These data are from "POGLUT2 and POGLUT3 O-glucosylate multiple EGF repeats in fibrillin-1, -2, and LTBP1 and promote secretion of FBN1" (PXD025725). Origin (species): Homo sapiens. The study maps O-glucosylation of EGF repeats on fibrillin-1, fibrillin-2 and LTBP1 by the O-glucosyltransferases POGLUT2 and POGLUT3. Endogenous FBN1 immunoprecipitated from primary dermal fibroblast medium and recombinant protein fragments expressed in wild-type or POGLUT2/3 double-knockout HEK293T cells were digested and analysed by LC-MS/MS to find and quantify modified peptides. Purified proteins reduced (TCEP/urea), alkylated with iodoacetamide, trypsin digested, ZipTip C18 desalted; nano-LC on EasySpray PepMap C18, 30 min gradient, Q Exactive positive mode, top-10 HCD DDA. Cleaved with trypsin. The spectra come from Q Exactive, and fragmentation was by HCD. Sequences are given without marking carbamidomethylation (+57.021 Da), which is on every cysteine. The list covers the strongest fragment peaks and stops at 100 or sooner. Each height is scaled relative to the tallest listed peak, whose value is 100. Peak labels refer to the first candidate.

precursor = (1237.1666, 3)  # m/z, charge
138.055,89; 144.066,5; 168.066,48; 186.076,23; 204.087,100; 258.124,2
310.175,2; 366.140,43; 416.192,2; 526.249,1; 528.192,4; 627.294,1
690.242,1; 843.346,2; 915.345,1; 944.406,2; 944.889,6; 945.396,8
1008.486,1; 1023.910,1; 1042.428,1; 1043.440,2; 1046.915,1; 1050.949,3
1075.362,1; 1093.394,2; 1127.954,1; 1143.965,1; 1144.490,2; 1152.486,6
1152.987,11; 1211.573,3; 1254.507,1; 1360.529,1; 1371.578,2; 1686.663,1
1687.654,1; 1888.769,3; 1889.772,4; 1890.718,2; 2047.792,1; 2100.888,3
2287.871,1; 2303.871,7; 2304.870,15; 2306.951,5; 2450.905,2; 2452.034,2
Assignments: 310.175 y2 +YK; 526.249 y4 +SE; 627.294 y5 +T; 1008.486 y9; 843.346 y14++; 258.124 b2 +AW; 416.192 b4 +GT; 1093.394 b9; 1360.529 b12 +PAV; 915.345 b8-H2O; 1075.362 b9-H2O; 138.055 HexNAc fragment; 144.066 HexNAc fragment; 168.066 HexNAc-2H2O; 186.076 HexNAc-H2O; 204.087 HexNAc; 366.140 HexHexNAc; 528.192 Hex2HexNAc; 1050.949 Y0++; 1152.486 Y1++; 2100.888 Y0; 1152.987 Y1++ isotope
Likeliest peptide: AWGTPCEMCPAVNTSEYK carrying about 1607 Da of N-glycan of unsettled composition, taking the precursor as the M+2 isotope peak (90%)
Observed mass: 3708.478 Da